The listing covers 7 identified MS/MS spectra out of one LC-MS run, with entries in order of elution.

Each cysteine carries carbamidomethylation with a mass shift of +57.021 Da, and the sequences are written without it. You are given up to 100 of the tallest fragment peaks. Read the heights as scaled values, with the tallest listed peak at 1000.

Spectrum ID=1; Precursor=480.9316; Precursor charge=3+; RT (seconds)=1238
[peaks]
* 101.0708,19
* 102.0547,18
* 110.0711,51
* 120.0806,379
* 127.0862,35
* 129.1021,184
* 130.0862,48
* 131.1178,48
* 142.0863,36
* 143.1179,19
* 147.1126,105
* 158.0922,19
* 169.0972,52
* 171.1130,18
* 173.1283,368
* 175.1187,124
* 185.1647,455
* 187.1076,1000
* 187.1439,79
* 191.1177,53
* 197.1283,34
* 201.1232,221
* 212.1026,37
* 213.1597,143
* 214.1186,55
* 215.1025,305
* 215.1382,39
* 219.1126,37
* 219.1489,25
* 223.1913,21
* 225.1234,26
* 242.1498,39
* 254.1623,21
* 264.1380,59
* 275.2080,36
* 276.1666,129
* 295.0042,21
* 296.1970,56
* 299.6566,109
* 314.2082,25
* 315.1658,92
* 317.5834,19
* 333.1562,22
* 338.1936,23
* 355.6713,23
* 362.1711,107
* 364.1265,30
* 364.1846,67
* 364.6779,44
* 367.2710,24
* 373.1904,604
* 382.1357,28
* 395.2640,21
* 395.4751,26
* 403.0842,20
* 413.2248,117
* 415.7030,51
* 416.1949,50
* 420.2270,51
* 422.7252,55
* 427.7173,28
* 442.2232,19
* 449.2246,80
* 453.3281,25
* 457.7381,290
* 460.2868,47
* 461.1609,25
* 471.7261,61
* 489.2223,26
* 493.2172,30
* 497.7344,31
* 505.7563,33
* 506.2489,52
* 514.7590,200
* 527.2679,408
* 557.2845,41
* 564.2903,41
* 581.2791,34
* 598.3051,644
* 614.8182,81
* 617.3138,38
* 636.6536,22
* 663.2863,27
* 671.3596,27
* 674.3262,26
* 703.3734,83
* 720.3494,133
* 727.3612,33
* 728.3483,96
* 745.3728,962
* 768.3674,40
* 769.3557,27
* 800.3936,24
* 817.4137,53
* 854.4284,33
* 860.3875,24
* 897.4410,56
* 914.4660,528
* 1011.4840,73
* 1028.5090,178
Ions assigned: y1 +K at 147.1126 | y2 +K at 275.2080 | y4 +NA at 460.2868 | y6 +NE at 703.3734 | y7 +N at 817.4137 | y8 +P at 914.4660 | y8^2 at 457.7381 | y9 +N at 1028.5090 | y9^2 at 514.7590 | y10^2 +V at 564.2903 | y11^2 +T at 614.8182 | y12^2 +L at 671.3596 | b2 +VL at 213.1597 | b3 +T at 314.2082 | y1-H2O at 129.1021 | y1-NH3 at 130.0862 | y7-NH3 at 800.3936 | y8-NH3 at 897.4410 | y8-NH3^2 at 449.2246 | y9-NH3 at 1011.4840 | y9-H2O^2 at 505.7563 | y9-NH3^2 at 506.2489 | b3-H2O at 296.1970 | b4-H2O at 395.2640 | a2 at 185.1647 | internal-TVN at 315.1658 | imm(E) at 102.0547
Interpretation: VLTVNPNNENAKK
Estimated confidence: secure, 99%
Order not fixed by the main ion series: N8-E9, N10-A11
Looks chimeric with: DVFANHTR [z=2] - y1 at 175.1187 | b2 at 215.1025 | y2 at 276.1666 | b3 at 362.1711 | y3 at 413.2248 | y4 at 527.2679 | y5 at 598.3051 | y6 at 745.3728

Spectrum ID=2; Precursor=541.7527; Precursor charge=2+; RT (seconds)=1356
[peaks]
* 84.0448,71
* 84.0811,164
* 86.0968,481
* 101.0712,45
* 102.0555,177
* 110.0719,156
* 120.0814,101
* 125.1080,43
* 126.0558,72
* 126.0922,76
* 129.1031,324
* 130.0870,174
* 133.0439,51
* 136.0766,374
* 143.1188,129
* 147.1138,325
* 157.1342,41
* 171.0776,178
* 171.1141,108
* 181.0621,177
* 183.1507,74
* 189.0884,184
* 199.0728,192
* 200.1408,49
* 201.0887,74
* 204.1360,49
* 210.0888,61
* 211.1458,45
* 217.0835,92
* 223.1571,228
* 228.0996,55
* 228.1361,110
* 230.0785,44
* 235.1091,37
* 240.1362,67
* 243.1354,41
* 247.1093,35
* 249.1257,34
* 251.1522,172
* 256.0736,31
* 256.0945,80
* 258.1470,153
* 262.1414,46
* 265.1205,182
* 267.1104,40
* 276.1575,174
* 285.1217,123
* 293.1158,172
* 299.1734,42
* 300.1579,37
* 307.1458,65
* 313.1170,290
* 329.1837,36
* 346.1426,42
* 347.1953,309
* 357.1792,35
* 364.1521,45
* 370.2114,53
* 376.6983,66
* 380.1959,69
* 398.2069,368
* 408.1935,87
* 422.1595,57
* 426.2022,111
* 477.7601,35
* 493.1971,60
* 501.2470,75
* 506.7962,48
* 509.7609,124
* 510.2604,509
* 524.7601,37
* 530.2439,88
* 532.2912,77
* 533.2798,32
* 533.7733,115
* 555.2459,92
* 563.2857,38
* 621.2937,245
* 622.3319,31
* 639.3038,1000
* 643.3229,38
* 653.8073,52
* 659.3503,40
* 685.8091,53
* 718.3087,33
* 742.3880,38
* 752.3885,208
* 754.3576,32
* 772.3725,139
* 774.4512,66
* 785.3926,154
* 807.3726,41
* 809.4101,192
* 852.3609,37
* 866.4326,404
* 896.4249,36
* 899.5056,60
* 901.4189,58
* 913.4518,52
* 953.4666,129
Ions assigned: y1 +K at 147.1138 | y2 +E at 276.1575 | y3 +A at 347.1953 | y4 +Y at 510.2604 | y5 +E at 639.3038 | y6 +I at 752.3885 | y6^2 at 376.6983 | y7 +G at 809.4101 | y8 +G at 866.4326 | y9 +S at 953.4666 | b2 +ES at 217.0835 | y1-H2O at 129.1031 | y1-NH3 at 130.0870 | y2-H2O at 258.1470 | y3-H2O at 329.1837 | y5-H2O at 621.2937 | b2-H2O at 199.0728 | b3-H2O at 256.0945 | b4-H2O at 313.1170 | b5-H2O at 426.2022 | b6-H2O at 555.2459 | b7-H2O at 718.3087 | a1 at 102.0555 | a2 at 189.0884 | internal-GI-CO at 143.1188 | internal-GI at 171.1141 | internal-AE at 201.0887 | internal-GGI at 228.1361 | internal-YA at 235.1091 | internal-IE at 243.1354 | internal-EY-CO at 265.1205 | internal-EY at 293.1158 | internal-GIE at 300.1579 | internal-EYA-H2O at 346.1426 | internal-GGIE at 357.1792 | internal-EYA at 364.1521 | internal-EYAE at 493.1971 | imm(E-H2O) at 84.0448 | imm(K-NH3) at 84.0811 | imm(L/I) at 86.0968 | imm(Y) at 136.0766
Interpretation: ESGGIEYAEK
Estimated confidence: secure, 99%
Order not fixed by the main ion series: none

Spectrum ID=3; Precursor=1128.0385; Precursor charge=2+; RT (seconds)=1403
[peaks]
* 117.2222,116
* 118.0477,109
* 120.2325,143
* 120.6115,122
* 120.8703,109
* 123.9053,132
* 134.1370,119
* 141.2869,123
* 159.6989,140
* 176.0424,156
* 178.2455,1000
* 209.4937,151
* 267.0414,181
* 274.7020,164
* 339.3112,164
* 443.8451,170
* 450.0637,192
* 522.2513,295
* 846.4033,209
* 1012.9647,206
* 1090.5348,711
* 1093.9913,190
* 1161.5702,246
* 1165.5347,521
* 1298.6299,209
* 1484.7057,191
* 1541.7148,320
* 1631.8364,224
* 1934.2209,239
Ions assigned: y5 at 522.2513 | y10 at 1090.5348 | y11 +A at 1161.5702 | y12 +H at 1298.6299 | y14 +AD at 1484.7057 | y15 +G at 1541.7148 | b11 at 1165.5347
Interpretation: LTGQQWGADHAPEVDKNSSSK
Estimated confidence: probable, 90%
Order not fixed by the main ion series: L1-W6, A8-D9, P12-K16, N17-K21

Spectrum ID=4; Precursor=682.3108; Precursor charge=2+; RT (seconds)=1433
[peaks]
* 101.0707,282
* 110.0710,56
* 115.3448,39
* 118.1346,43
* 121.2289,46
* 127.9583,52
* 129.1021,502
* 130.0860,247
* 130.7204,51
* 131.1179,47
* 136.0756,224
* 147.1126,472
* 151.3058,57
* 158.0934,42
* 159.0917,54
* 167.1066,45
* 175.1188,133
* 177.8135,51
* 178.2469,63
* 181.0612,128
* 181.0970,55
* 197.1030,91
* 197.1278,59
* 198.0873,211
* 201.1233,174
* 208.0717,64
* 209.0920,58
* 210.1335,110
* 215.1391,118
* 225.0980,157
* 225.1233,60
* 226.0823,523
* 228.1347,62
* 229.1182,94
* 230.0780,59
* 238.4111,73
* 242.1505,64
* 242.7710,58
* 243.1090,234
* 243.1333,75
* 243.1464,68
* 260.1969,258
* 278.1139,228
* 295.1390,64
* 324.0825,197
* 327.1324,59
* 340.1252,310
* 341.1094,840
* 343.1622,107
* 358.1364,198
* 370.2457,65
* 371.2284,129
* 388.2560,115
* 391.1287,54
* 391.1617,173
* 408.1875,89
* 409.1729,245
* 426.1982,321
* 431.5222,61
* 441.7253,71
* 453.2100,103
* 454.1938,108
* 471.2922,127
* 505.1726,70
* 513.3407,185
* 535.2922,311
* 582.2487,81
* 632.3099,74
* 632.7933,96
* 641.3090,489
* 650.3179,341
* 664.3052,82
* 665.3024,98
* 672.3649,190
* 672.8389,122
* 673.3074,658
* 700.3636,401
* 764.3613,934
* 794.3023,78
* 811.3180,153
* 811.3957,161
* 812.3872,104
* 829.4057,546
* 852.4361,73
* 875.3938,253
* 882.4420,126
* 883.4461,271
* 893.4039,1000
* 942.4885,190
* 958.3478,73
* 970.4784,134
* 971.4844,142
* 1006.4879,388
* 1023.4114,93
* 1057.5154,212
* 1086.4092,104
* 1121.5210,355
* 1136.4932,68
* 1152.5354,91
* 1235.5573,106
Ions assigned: y1 +K at 147.1126 | y2 +L at 260.1969 | y3 +Q at 388.2560 | y4 +M[+15.9949] at 535.2922 | y5 +D at 650.3179 | y6 +N at 764.3613 | y7 +E at 893.4039 | y8 +L at 1006.4879 | y9 +D at 1121.5210 | y10 +N at 1235.5573 | b2 +QN at 243.1090 | b3 +D at 358.1364 | y1-H2O at 129.1021 | y1-NH3 at 130.0860 | y3-H2O at 370.2457 | y3-NH3 at 371.2284 | y4-CH4SO at 471.2922 | y5-H2O at 632.3099 | y6-CH4SO at 700.3636 | y7-CH4SO at 829.4057 | y7-H2O at 875.3938 | y8-CH4SO at 942.4885 | y9-CH4SO at 1057.5154 | b2-H2O at 225.0980 | b2-NH3 at 226.0823 | b3-H2O at 340.1252 | b3-NH3 at 341.1094 | b4-H2O at 453.2100 | b4-NH3 at 454.1938 | b5-H2O at 582.2487 | b7-H2O at 811.3180 | b9-H2O at 1086.4092 | a1 at 101.0707 | p-H2O^2 at 673.3074 | internal-DL-CO at 201.1233 | internal-LE-CO at 215.1391 | internal-LE-H2O at 225.1233 | internal-DL at 229.1182 | internal-ND at 230.0780 | internal-QL at 242.1505 | internal-LE at 243.1333 | internal-NDL at 343.1622 | internal-DM[+15.9949]Q at 391.1287 | internal-NDM[+15.9949]Q at 505.1726
Interpretation: QNDLENDM[+15.9949]QLK
Estimated confidence: secure, 99%
Order not fixed by the main ion series: none

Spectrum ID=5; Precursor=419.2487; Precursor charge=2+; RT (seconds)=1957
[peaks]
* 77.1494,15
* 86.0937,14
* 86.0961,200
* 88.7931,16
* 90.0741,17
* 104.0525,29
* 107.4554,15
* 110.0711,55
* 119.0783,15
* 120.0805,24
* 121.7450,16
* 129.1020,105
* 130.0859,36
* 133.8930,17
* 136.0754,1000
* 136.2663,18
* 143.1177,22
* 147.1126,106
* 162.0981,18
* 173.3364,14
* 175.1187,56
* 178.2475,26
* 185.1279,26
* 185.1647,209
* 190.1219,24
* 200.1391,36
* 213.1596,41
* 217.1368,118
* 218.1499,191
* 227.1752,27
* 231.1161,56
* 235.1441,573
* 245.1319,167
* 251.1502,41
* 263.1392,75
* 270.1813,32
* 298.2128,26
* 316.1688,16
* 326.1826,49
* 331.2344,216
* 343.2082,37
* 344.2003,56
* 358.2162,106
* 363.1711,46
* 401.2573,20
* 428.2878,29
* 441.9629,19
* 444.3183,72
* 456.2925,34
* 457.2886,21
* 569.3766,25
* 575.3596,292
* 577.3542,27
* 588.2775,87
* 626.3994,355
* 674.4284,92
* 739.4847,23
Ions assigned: y1 +K at 147.1126 | y2 +A at 218.1499 | y3 +L at 331.2344 | y4 +I at 444.3183 | y5 +M at 575.3596 | y6 +V at 674.4284 | b2 +YV at 263.1392 | y1-H2O at 129.1020 | y1-NH3 at 130.0859 | y2-H2O at 200.1391 | b2-H2O at 245.1319 | a2 at 235.1441 | internal-LA at 185.1279 | internal-IL at 227.1752 | internal-VM at 231.1161 | internal-ILA at 298.2128 | internal-VMI at 344.2003 | internal-MIL at 358.2162 | imm(L/I) at 86.0961 | imm(M) at 104.0525 | imm(Y) at 136.0754
Interpretation: YVMILAK
Estimated confidence: secure, 99%
Order not fixed by the main ion series: none

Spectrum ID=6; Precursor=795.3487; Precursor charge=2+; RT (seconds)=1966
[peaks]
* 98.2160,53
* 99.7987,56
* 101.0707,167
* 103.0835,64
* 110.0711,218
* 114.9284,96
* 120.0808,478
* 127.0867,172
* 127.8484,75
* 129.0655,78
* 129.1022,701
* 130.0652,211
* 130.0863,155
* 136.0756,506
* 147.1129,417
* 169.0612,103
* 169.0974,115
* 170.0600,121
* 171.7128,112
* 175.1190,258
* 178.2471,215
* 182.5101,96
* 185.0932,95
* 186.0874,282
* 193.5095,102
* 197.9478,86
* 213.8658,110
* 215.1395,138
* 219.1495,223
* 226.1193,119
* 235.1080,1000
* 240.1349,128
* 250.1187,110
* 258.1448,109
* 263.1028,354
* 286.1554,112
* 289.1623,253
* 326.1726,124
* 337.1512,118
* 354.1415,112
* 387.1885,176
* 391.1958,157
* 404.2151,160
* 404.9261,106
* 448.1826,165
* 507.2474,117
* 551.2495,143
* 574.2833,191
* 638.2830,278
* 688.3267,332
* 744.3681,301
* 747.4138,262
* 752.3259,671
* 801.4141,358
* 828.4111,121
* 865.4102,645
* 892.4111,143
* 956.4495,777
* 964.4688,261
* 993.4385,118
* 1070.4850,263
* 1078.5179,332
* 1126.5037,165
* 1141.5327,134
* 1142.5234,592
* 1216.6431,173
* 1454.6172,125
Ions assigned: y1 +K at 147.1129 | y3 +QE at 404.2151 | y4 +M[+15.9949] at 551.2495 | y5 +S at 638.2830 | y6 +N at 752.3259 | y7 +L at 865.4102 | y9 +NY at 1142.5234 | b2 +DF at 263.1028 | b4 +GQ at 448.1826 | y1-H2O at 129.1022 | y1-NH3 at 130.0863 | y2-H2O at 258.1448 | y3-NH3 at 387.1885 | y5-CH4SO at 574.2833 | y6-CH4SO at 688.3267 | y7-CH4SO at 801.4141 | y8-CH4SO at 964.4688 | y9-CH4SO at 1078.5179 | a2 at 235.1080 | internal-NYL at 391.1958 | imm(Q) at 101.0707 | imm(F) at 120.0808 | imm(Y) at 136.0756
Interpretation: DFGQNYLNSM[+15.9949]QEK
Estimated confidence: secure, 99%
Order not fixed by the main ion series: D1-F2, G3-Q4, N5-Y6, Q11-E12

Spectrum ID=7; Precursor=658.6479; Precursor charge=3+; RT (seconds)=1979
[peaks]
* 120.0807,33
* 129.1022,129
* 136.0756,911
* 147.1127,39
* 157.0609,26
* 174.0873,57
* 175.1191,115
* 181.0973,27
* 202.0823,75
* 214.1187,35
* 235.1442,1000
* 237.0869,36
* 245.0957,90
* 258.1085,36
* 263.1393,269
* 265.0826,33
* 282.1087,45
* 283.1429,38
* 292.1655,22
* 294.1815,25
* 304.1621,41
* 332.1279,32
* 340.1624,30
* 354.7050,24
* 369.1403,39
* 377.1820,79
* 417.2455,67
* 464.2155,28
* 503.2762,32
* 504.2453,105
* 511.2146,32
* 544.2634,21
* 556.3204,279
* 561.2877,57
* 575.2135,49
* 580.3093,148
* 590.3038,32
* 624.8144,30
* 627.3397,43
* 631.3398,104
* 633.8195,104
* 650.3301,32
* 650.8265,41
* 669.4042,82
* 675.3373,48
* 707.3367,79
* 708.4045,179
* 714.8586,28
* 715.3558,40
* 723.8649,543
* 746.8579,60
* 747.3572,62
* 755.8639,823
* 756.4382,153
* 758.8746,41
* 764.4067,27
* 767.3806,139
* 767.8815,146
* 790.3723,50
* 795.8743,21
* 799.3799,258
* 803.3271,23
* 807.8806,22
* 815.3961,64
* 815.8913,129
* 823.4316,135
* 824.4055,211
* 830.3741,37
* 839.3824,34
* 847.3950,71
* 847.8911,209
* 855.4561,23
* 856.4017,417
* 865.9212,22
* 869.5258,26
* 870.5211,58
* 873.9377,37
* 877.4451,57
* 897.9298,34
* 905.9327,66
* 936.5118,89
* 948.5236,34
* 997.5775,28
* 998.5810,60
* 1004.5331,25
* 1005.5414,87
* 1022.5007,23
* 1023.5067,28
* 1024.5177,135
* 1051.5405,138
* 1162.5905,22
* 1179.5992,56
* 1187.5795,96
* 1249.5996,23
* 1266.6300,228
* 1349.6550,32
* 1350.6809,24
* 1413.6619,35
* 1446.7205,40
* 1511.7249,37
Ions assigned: y1 +R at 175.1191 | y2 +E at 304.1621 | y3 +I at 417.2455 | y4 +Y at 580.3093 | y5 +K at 708.4045 | y5^2 at 354.7050 | y6 +D at 823.4316 | y7 +I at 936.5118 | y8 +D at 1051.5405 | y9 +Q at 1179.5992 | y9^2 at 590.3038 | y10 +S at 1266.6300 | y10^2 at 633.8195 | y11 +M[+15.9949] at 1413.6619 | y11^2 at 707.3367 | y12^2 +P at 755.8639 | y13^2 +S at 799.3799 | y14^2 +N at 856.4017 | y15^2 +V at 905.9327 | b2 +YV at 263.1393 | b3 +N at 377.1820 | b4 +S at 464.2155 | y10-NH3 at 1249.5996 | y10-H2O^2 at 624.8144 | y11-CH4SO^2 at 675.3373 | y12-CH4SO at 1446.7205 | y12-CH4SO^2 at 723.8649 | y12-H2O^2 at 746.8579 | y12-NH3^2 at 747.3572 | y13-CH4SO^2 at 767.3806 | y13-H2O^2 at 790.3723 | y14-CH4SO^2 at 824.4055 | y14-H2O^2 at 847.3950 | y14-NH3^2 at 847.8911 | y15-CH4SO^2 at 873.9377 | a2 at 235.1442 | internal-NS-CO at 174.0873 | internal-NS at 202.0823 | internal-VN at 214.1187 | internal-PM[+15.9949] at 245.0957 | internal-KY at 292.1655 | internal-SPM[+15.9949] at 332.1279 | internal-PM[+15.9949]SQD at 575.2135 | imm(Y) at 136.0756 | y13-CH4SO^2 13C at 767.8815
Interpretation: YVNSPM[+15.9949]SQDIDKYIER
Estimated confidence: secure, 99%
Order not fixed by the main ion series: none

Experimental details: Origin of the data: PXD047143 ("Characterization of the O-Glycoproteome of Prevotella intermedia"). Organism: Prevotella intermedia ATCC 25611 = DSM 20706. Digestion was done with trypsin. The instrument used was Orbitrap Fusion Lumos.